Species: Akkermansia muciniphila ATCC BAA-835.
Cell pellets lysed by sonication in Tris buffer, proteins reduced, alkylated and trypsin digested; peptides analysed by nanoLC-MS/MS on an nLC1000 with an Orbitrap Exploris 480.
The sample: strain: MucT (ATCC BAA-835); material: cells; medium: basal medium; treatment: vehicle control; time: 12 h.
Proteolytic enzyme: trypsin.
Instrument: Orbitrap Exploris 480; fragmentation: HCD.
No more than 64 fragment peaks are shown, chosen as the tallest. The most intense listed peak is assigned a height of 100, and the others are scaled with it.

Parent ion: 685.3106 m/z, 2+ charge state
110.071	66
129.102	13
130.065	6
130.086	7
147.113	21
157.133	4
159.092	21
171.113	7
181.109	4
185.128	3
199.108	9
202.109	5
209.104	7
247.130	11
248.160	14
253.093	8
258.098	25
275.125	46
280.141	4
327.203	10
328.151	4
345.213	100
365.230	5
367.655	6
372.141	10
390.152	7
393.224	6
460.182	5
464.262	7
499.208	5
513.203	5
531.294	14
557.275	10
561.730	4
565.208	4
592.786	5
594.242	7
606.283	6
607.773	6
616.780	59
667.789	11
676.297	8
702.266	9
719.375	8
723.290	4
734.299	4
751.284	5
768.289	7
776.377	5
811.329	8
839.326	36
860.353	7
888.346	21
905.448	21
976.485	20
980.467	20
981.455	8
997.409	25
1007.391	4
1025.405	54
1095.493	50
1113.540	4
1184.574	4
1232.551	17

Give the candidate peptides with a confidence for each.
{"HHDGFC(pam)AWPTK": 0.90}

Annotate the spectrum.
y_3 = 345.213, immonium H = 110.071, y_10^2 = 616.780, b_8 = 1025.405, y_9 = 1095.493, b_2 = 275.125, b_7 = 839.326, a_8 = 997.409, immonium W = 159.092, y_1 = 147.113, y_8 = 980.467, y_10 = 1232.551, y_2 = 248.160, y_4 = 531.294, y_1-H2O = 129.102, a_2 = 247.130, b_3-H2O = 372.141, y_3-H2O = 327.203, int PT = 199.108, int HD = 253.093, parent-H2O^2 = 676.297, a_7 = 811.329, b_6 = 768.289, y_1-NH3 = 130.086, b_5 = 594.242, int PT-CO = 171.113, b_3 = 390.152, y_10-H2O^2 = 607.773, b_8^2 = 513.203, y_6 = 776.377, b_8-H2O = 1007.391, b_9^2 = 561.730